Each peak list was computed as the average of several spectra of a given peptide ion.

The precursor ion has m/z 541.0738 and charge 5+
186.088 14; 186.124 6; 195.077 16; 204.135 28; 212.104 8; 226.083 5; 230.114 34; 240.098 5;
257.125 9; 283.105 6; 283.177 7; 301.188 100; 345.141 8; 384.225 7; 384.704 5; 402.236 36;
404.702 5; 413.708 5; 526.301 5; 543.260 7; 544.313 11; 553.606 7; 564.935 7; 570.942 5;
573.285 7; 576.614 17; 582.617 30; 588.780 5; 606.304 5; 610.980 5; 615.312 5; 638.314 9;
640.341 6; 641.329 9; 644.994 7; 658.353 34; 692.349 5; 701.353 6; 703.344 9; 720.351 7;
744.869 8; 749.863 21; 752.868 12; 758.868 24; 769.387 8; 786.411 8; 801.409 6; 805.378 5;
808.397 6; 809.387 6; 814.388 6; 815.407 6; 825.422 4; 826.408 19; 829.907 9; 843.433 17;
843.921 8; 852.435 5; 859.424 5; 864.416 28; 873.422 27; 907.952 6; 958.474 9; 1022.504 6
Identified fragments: y2 at 204.135, y3 at 301.188, y4 at 402.236, y5 at 544.313, y6 at 658.353, y7 at 786.411, y8 at 843.433, b2 at 230.114, b3 at 345.141, b14²⁺ at 752.868, b16²⁺ at 829.907, b16³⁺ at 553.606, b17²⁺ at 873.422, b17³⁺ at 582.617, b19²⁺ at 958.474, b20²⁺ at 1022.504, y2-H2O at 186.124, y3-H2O at 283.177, y4-H2O at 384.225, y5-H2O at 526.301, y6-H2O at 640.341, y6-NH3 at 641.329, y7-NH3 at 769.387, y7-H2O²⁺ at 384.704, y8-H2O at 825.422, y8-NH3 at 826.408, y8-NH3²⁺ at 413.708, b2-H2O at 212.104, b17-H2O²⁺ at 864.416, int(GQ) at 186.088, int(NQ(me)) at 257.125
Top hit: TQDATHGNSLSHRVPGSIGQNQ(me)TPGK (prob. 99%)
Modifications: methylation on Q22
Molecular formula: C111H181N39O40
Calculated monoisotopic mass: 2700.3328 Da
Intensity explained: 67%
Bonds covered: 12 of 25
Organism: Escherichia coli
Order not fixed by the main ion series: T1-Q2, A4-V14, P15-G16, G25-K26

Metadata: The sample under study is from Escherichia coli. Fragmented by HCD.